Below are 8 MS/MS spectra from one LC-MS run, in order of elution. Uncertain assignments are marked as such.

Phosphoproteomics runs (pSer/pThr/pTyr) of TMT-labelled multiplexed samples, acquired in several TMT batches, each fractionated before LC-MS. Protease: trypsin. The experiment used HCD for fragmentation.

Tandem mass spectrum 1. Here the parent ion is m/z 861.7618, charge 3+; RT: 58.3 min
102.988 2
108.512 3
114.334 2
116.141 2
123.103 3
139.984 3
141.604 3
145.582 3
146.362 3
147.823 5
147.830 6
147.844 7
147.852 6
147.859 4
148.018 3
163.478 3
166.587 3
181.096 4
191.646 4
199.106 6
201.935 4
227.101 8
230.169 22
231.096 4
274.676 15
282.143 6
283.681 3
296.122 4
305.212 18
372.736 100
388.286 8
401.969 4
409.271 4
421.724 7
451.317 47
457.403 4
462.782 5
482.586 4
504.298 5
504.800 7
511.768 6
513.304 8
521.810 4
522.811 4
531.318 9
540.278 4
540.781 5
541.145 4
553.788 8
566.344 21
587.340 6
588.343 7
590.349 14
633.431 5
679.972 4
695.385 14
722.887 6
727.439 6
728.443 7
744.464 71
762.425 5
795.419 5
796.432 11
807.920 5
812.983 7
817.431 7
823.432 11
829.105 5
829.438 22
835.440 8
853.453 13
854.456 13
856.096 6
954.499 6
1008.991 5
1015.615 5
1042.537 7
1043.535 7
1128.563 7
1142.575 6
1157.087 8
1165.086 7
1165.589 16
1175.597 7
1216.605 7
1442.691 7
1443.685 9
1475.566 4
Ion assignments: 181.096 -> internal PT-H2O, 199.106 -> internal PT, 227.101 -> internal PE, 231.096 -> internal TE, 274.676 -> b2++, 305.212 -> tag ion, 372.736 -> b4-H3PO4++, 421.724 -> b4++, 451.317 -> y1+, 511.768 -> b6-H2O++, 531.318 -> b2-NH3+, 566.344 -> y2+, 633.431 -> a3+, 695.385 -> y3+, 744.464 -> b4-H3PO4+, 796.432 -> y4+, 835.440 -> y5-H2O+, 853.453 -> y5+, 854.456 -> y5+ iso1, 954.499 -> y6+, 1128.563 -> y8+
What it could be:
* (tmtpro)-SRLT(ph)PTTPESSSTGTEDK(tmtpro) with an M+1 precursor | highly likely
Calculated mass: 2581.2770 Da

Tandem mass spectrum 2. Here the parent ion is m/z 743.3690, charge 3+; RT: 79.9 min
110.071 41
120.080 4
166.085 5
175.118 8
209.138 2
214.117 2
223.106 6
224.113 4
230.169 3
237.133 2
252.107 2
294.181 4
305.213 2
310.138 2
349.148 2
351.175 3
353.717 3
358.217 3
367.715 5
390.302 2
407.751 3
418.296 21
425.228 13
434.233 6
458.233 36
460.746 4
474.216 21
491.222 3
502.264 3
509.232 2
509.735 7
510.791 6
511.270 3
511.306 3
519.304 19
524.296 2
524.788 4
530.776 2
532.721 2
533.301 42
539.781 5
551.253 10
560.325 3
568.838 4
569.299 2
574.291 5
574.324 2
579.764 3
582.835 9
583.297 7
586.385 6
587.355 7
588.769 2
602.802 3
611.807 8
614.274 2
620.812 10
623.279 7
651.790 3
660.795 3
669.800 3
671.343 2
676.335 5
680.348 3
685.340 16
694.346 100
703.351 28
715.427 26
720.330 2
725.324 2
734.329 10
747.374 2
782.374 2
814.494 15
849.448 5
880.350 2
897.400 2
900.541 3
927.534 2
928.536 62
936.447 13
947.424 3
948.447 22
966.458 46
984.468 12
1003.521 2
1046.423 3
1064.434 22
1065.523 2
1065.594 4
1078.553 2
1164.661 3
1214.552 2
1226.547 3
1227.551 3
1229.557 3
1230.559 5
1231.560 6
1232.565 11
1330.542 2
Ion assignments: 110.071 -> imm H, 175.118 -> y1+, 209.138 -> internal HV-CO, 214.117 -> internal VN, 224.113 -> internal NH-CO, 237.133 -> internal HV, 252.107 -> internal NH, 305.213 -> tag ion, 351.175 -> internal VNH, 390.302 -> a1+, 418.296 -> b1+, 458.233 -> y4+, 524.296 -> b7-H2O++, 524.788 -> b7-NH3++, 532.721 -> y10++, 533.301 -> b7++, 574.324 -> b8-NH3++, 582.835 -> b8++, 586.385 -> b3+, 715.427 -> b4+, 782.374 -> y8-H3PO4+, 814.494 -> b5+, 880.350 -> y8+, 900.541 -> a6+, 928.536 -> b6+, 966.458 -> y10-H3PO4+, 1046.423 -> y10-H2O+, 1064.434 -> y10+, 1065.523 -> y11-H3PO4+, 1065.594 -> b7+, 1164.661 -> b8+
What it could be:
* (tmtpro)-LPAEVNHVPSGPST(ph)PADR | more likely than not
* (tmtpro)-LPAEVNHVPSGPS(ph)TPADR | less likely
The doubt is over which residue is modified.

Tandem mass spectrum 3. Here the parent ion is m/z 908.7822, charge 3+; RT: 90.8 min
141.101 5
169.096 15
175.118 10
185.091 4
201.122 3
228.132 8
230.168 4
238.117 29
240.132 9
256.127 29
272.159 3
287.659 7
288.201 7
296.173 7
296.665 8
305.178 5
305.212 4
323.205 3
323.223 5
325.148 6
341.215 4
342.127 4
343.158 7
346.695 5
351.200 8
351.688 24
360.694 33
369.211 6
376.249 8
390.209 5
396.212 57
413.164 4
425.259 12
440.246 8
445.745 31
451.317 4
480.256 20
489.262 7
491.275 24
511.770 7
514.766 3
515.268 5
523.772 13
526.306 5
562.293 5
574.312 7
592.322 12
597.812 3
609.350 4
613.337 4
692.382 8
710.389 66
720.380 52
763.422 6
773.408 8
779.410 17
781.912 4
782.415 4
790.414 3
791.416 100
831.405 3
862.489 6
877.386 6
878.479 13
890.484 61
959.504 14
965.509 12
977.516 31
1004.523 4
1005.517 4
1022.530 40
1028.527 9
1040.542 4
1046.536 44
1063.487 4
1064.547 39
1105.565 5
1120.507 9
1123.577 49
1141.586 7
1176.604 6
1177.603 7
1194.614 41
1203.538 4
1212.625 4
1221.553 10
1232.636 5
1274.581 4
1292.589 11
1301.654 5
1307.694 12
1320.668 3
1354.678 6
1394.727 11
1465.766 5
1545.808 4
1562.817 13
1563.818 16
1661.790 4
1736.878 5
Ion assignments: 141.101 -> internal PA-CO, 169.096 -> internal PA, 175.118 -> y1+, 185.091 -> internal SP, 201.122 -> internal SL, 238.117 -> internal SPA-H2O, 256.127 -> internal SPA, 272.159 -> internal ASL, 288.201 -> y2+, 305.212 -> tag ion, 343.158 -> internal SSPA, 346.695 -> y6-H2O++, 369.211 -> internal PASL, 376.249 -> b1+, 390.209 -> y7-H3PO4++, 425.259 -> y3+, 440.246 -> internal PASLA, 491.275 -> b2+, 511.770 -> y10-H3PO4++, 526.306 -> y4+, 562.293 -> y11-H3PO4++, 574.312 -> b3-H2O+, 592.322 -> b3+, 597.812 -> y12-H3PO4++, 613.337 -> y5+, 692.382 -> y6-H2O+, 710.389 -> y6+, 720.380 -> b4+, 763.422 -> a5+, 773.408 -> b5-H2O+, 779.410 -> y7-H3PO4+, 781.912 -> y16-H3PO4++, 782.415 -> y16-H3PO4++ iso1, 791.416 -> b5+, 862.489 -> a6+, 877.386 -> y7+, 878.479 -> y8-H3PO4+, 890.484 -> b6+, 959.504 -> b7-H2O+, 965.509 -> y9-H3PO4+, 977.516 -> b7+, 1022.530 -> y10-H3PO4+, 1046.536 -> b8-H2O+, 1063.487 -> y9+, 1064.547 -> b8+, 1120.507 -> y10+, 1123.577 -> y11-H3PO4+, 1194.614 -> y12-H3PO4+, 1203.538 -> y11-H2O+, 1221.553 -> y11+, 1232.636 -> b10+, 1274.581 -> y12-H2O+, 1292.589 -> y12+, 1301.654 -> b11-H2O+, 1307.694 -> y13-H3PO4+, 1394.727 -> y14-H3PO4+, 1465.766 -> y15-H3PO4+, 1562.817 -> y16-H3PO4+, 1563.818 -> y16-H3PO4+ iso1, 1736.878 -> y18-H3PO4+
What it could be:
* (tmtpro)-ADTQAVSSPASLATGSVS(ph)PSTHLR | almost certain
Calculated mass: 2723.3452 Da

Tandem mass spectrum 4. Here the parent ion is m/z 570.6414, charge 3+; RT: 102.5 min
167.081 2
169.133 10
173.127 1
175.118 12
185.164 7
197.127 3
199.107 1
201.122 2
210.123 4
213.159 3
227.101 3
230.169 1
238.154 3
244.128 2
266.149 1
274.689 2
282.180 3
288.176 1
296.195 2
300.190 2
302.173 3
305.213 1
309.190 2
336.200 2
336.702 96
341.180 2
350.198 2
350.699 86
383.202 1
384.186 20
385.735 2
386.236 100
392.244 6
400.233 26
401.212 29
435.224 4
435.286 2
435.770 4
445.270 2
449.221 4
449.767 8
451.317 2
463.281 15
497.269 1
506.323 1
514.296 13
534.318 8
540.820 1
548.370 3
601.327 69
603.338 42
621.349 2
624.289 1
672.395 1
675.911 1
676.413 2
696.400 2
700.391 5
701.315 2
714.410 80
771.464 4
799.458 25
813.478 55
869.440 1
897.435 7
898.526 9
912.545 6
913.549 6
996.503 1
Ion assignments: 169.133 -> internal PV-CO, 173.127 -> internal IS-CO, 175.118 -> y1+, 185.164 -> internal VI-CO, 197.127 -> internal PV, 199.107 -> internal PE-CO, 201.122 -> internal IS, 213.159 -> internal VI, 227.101 -> internal PE, 282.180 -> internal VIS-H2O, 296.195 -> internal PVV, 300.190 -> internal VIS, 305.213 -> tag ion, 383.202 -> y3-H2O+, 384.186 -> y3-NH3+, 392.244 -> b1+, 401.212 -> y3+, 435.286 -> a2+, 445.270 -> b2-H2O+, 463.281 -> b2+, 497.269 -> y4-NH3+, 506.323 -> a3+, 514.296 -> y4+, 534.318 -> b3+, 601.327 -> y5+, 603.338 -> b4-H3PO4+, 696.400 -> y6-H2O+, 700.391 -> b5-H3PO4+, 701.315 -> b4+, 714.410 -> y6+, 799.458 -> b6-H3PO4+, 813.478 -> y7+, 869.440 -> a6+, 897.435 -> b6+, 898.526 -> b7-H3PO4+, 912.545 -> y8+, 913.549 -> y8+ iso1, 996.503 -> b7+
What it could be:
* (tmtpro)-SAAS(ph)PVVISIPER | almost certain
Calculated mass: 1708.9085 Da

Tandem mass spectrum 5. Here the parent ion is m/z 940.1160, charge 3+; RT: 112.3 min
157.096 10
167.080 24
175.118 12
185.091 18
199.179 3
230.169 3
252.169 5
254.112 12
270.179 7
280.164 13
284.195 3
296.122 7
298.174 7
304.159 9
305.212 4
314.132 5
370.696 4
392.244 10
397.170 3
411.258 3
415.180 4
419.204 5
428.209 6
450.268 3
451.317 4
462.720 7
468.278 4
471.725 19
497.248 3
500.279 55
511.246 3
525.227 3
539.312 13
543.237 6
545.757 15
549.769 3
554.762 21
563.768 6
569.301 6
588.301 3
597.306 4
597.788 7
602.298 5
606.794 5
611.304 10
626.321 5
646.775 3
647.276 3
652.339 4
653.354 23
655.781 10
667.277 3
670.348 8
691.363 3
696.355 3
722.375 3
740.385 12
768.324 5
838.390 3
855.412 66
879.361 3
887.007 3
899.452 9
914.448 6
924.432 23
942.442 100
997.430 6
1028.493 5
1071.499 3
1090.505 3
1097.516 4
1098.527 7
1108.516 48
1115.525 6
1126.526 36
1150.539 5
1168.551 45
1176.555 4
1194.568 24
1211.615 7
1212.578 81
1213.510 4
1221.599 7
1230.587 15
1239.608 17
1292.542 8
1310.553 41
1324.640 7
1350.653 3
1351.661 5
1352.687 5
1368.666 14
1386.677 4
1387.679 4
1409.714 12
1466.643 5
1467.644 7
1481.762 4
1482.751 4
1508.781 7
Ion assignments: 157.096 -> internal GV, 167.080 -> internal SP-H2O, 175.118 -> y1+, 185.091 -> internal SP, 270.179 -> internal IGV, 280.164 -> internal PSI-H2O, 284.195 -> internal IIG, 296.122 -> internal PSE-H2O, 298.174 -> internal PSI, 304.159 -> y2+, 305.212 -> tag ion, 314.132 -> internal PSE, 392.244 -> b1+, 411.258 -> internal PSII, 415.180 -> internal PSET, 468.278 -> internal PSIIG, 500.279 -> y4+, 539.312 -> b2+, 543.237 -> internal PSETQ, 569.301 -> y5-H3PO4+, 606.794 -> y11-H3PO4++, 646.775 -> y11-H2O++, 647.276 -> y11-H2O++ iso1, 653.354 -> b3+, 655.781 -> y11++, 667.277 -> y5+, 670.348 -> y6-H3PO4+, 722.375 -> b4-H2O+, 740.385 -> b4+, 768.324 -> y6+, 838.390 -> b5-NH3+, 855.412 -> b5+, 879.361 -> y7-NH3+, 899.452 -> y8-H3PO4+, 914.448 -> a6+, 924.432 -> b6-H2O+, 942.442 -> b6+, 997.430 -> y8+, 1028.493 -> y9-H3PO4+, 1098.527 -> a8+, 1108.516 -> b8-H2O+, 1115.525 -> y10-H3PO4+, 1126.526 -> b8+, 1211.615 -> a9+, 1212.578 -> y11-H3PO4+, 1213.510 -> y10+, 1221.599 -> b9-H2O+, 1239.608 -> b9+, 1292.542 -> y11-H2O+, 1310.553 -> y11+, 1352.687 -> b10+, 1368.666 -> y13-H3PO4+, 1409.714 -> b11+, 1466.643 -> y13+, 1467.644 -> y13+ iso1, 1481.762 -> y14-H3PO4+, 1508.781 -> b12+
What it could be:
* (tmtpro)-SFNSDSPSIIGVPSETQTS(ph)PVER | almost certain
Calculated mass: 2817.3394 Da

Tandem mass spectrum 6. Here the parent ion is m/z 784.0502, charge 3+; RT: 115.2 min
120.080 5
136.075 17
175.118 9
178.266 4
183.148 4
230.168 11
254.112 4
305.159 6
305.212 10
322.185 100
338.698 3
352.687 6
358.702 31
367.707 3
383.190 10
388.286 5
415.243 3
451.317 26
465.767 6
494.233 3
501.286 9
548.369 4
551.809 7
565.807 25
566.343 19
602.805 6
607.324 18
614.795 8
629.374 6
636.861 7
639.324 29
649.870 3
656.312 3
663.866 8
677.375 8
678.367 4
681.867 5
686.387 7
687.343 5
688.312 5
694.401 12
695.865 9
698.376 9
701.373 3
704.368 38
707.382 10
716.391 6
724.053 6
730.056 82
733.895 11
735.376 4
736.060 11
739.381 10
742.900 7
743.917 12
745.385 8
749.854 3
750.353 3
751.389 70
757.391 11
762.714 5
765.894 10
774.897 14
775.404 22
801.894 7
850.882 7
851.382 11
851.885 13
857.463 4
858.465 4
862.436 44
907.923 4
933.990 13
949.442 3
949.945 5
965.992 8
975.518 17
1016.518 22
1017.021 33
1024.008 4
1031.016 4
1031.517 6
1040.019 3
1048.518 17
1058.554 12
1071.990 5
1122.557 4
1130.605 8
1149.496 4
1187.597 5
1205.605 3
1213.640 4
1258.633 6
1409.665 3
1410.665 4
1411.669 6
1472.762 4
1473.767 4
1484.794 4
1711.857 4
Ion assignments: 120.080 -> imm F, 175.118 -> y1+, 305.159 -> y2-NH3+, 305.212 -> tag ion, 322.185 -> y2+, 352.687 -> y6++, 358.702 -> b4-H3PO4++, 383.190 -> internal PLGD, 415.243 -> b5-H3PO4++, 465.767 -> b6-H3PO4++, 494.233 -> y4+, 501.286 -> b7-H3PO4++, 565.807 -> b8-H3PO4++, 614.795 -> b8++, 639.324 -> b9-H3PO4++, 687.343 -> y6-NH3+, 688.312 -> b9++, 695.865 -> b10-H3PO4++, 704.368 -> y6+, 716.391 -> b4-H3PO4+, 739.381 -> b11-H3PO4++, 751.389 -> precursor-H3PO4+++, 757.391 -> y7-H2O+, 762.714 -> precursor-CH4SO+++, 774.897 -> b12-H3PO4++, 775.404 -> y7+, 862.436 -> y8+, 965.992 -> b16-H3PO4++, 975.518 -> y9+, 1058.554 -> y10-CH4SO+, 1122.557 -> y10+, 1130.605 -> b8-H3PO4+, 1187.597 -> y11-CH4SO+, 1258.633 -> y12-CH4SO+, 1472.762 -> y14-CH4SO+, 1473.767 -> y14-CH4SO+ iso1
What it could be:
* (tmtpro)-S(ph)RADLTAEM(ox)ISAPLGDFR | highly likely
Calculated mass: 2349.1361 Da

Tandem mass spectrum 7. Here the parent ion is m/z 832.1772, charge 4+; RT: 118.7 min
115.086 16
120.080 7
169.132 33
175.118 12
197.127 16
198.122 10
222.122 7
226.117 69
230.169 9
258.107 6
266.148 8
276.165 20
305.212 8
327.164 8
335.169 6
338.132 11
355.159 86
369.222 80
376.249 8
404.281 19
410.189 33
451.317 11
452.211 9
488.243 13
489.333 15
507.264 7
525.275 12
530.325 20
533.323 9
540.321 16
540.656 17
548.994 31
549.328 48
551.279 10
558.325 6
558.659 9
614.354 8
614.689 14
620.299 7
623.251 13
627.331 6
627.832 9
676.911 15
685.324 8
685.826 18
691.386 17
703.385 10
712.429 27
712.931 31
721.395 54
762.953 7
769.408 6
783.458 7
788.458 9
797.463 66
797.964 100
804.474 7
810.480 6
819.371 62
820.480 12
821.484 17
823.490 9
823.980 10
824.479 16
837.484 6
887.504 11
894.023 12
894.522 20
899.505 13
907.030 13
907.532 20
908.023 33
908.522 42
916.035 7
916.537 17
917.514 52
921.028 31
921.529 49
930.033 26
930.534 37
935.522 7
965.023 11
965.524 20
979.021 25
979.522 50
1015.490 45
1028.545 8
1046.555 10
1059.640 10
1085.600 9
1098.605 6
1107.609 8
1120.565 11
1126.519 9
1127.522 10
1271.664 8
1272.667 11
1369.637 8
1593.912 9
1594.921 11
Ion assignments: 175.118 -> y1+, 266.148 -> internal PPA, 305.212 -> tag ion, 355.159 -> internal PQE, 369.222 -> y3+, 404.281 -> b1+, 410.189 -> y7++, 452.211 -> internal PQEP, 525.275 -> y5-H3PO4+, 530.325 -> b7++, 533.323 -> b2+, 551.279 -> internal PQEPV, 620.299 -> internal PPAPQE, 623.251 -> y5+, 676.911 -> b10++, 685.324 -> y12++, 691.386 -> b4+, 712.429 -> b11++, 712.931 -> b11++ iso1, 721.395 -> y7-H3PO4+, 762.953 -> b12++, 797.463 -> b13-H3PO4++, 797.964 -> b13-H3PO4++ iso1, 804.474 -> b5+, 819.371 -> y7+, 894.522 -> b15-H3PO4++, 917.514 -> y9-H3PO4+, 930.033 -> b16-H3PO4++, 930.534 -> b16-H3PO4++ iso1, 979.021 -> b16++, 979.522 -> b16++ iso1, 1015.490 -> y9+, 1046.555 -> y10-H3PO4+, 1059.640 -> b7+, 1126.519 -> y10-H2O+, 1127.522 -> y10-H2O+ iso1, 1271.664 -> y12-H3PO4+, 1272.667 -> y12-H3PO4+ iso1, 1369.637 -> y12+, 1593.912 -> b13-H3PO4+, 1594.921 -> b13-H3PO4+ iso1
What it could be:
* (tmtpro)-VEASIVRPPVATS(ph)PPAPQEPVPVSS(ph)PPR | more likely than not
* (tmtpro)-VEASIVRPPVATS(ph)PPAPQEPVPVS(ph)SPPR | less likely
The doubt is over which residue is modified.

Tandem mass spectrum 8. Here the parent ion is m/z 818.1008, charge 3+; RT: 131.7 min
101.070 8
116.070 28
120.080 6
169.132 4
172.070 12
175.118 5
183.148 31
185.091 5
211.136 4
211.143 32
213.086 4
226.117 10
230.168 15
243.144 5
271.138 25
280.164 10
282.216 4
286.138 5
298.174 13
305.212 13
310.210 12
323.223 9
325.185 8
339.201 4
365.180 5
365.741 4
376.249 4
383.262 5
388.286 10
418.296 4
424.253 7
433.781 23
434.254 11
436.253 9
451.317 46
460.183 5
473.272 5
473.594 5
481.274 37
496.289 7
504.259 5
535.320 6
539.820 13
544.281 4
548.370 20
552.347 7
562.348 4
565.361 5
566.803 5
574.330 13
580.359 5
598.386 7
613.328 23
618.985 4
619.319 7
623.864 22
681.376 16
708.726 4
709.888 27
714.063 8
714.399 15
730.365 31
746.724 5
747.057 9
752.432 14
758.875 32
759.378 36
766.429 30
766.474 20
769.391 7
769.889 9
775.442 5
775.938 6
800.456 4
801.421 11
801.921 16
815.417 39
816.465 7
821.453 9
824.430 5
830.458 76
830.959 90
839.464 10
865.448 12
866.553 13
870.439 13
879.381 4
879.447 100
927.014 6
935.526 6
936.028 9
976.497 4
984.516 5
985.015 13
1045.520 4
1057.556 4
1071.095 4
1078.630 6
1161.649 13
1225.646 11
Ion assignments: 101.070 -> imm Q, 116.070 -> y1+, 271.138 -> internal VNG, 286.138 -> internal DGL, 305.212 -> tag ion, 310.210 -> internal PLV, 339.201 -> internal LQP, 424.253 -> internal PLVN, 433.781 -> b2++, 434.254 -> b1+, 481.274 -> internal PLVNG, 539.820 -> b4++, 574.330 -> b5-H3PO4++, 623.864 -> b6-H3PO4++, 681.376 -> b7-H3PO4++, 709.888 -> b8-H3PO4++, 730.365 -> b7++, 758.875 -> b8++, 759.378 -> b8++ iso1, 766.429 -> b9-H3PO4++, 815.417 -> b9++, 830.458 -> b10-H3PO4++, 830.959 -> b10-H3PO4++ iso1, 866.553 -> b2+, 870.439 -> b10-H2O++, 879.447 -> b10++, 935.526 -> b12-H3PO4++, 936.028 -> b12-H3PO4++ iso1, 984.516 -> b12++, 1078.630 -> b4+
What it could be:
* (tmtpro)-EK(tmtpro)PDS(ph)VDGLQPLVNGVP | almost certain
Calculated mass: 2451.2908 Da